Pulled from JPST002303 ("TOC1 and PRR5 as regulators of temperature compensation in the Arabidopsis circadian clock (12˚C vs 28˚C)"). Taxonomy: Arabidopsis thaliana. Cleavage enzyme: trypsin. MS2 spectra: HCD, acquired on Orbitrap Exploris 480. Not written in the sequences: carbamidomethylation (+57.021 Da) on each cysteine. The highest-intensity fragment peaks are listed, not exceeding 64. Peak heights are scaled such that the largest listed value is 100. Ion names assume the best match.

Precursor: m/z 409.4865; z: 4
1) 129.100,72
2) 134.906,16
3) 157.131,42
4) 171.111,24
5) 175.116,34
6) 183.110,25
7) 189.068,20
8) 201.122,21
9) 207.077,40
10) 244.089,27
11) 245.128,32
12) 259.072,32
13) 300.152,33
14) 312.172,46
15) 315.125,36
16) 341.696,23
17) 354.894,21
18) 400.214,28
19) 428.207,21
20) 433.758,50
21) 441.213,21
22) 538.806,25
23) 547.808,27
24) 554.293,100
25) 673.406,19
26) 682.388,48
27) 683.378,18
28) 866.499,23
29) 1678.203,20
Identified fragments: b2+ (171.11); y1+ (175.12); int GAD (244.09); int DAI (300.15); y2+ (312.17); int GADA (315.13); y5++ (341.70); a5+ (400.21); b5+ (428.21); y7++ (433.76); y3+ (441.21); y9-H2O++ (538.81); y9++ (547.81); y4+ (554.29); y5+ (682.39); y7+ (866.50)
Rank 1: IGADAIEVALKLEHR (confidence 0.99)
Modifications: none | Formula: C72H123N21O22 | Cleavages seen: 9 of 14 | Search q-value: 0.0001 | Order not fixed by the main ion series: I1-G2, A3-A5, E7-V8, A9-L10